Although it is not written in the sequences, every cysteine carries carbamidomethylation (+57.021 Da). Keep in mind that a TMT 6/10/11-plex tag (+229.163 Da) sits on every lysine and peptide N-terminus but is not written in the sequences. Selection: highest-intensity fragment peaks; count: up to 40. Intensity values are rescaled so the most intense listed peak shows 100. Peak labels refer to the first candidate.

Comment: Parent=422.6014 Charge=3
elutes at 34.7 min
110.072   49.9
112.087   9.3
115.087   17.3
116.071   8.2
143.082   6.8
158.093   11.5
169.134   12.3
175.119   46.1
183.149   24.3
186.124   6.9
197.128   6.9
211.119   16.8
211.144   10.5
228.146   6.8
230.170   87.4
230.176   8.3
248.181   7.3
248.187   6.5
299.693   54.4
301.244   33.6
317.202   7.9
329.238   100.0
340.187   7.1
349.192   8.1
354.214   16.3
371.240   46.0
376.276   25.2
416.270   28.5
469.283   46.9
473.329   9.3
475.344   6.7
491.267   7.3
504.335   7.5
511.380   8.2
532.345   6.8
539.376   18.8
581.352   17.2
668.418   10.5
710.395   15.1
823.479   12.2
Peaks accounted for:
329.238 b1
230.170 tag ion
299.693 y5++
469.283 y8++
175.119 y1
371.240 y3
301.244 a1
183.149 int(PL-CO)
539.376 b3
581.352 y5-NH3
354.214 y3-NH3
710.395 y6-NH3
169.134 int(PV-CO)
823.479 y7-NH3
158.093 y1-NH3
668.418 b4
211.144 int(PL)
112.087 immonium R-NH3
511.380 a3
340.187 int(PLE)
186.124 y3++
197.128 int(PV)
228.146 int(AR)
Assignment: VPLEARPVR (0.99)
Formula: C54[13C]4H101N16[15N]O14 | Calculated mass: 1264.7818 Da | Mass error: +0.4 ppm | Matched intensity: 73% | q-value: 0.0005 | Protein match: Phosphopantothenate--cysteine ligase (PPCS, Q9HAB8) | Protein positions: 47-55 | Protein's organism: Homo sapiens | Measured neutral mass: 1264.782 Da | Order taken from the database: P2-L3, A5-R6, P7-V8

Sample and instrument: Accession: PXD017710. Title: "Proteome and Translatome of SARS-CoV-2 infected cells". Sample from Homo sapiens. Conditions of this sample: run type: fraction series; material: cells; fraction: 5. Digestion of the proteins employed trypsin. Mass spectrometer: Q Exactive HF. Fragmentation method: HCD.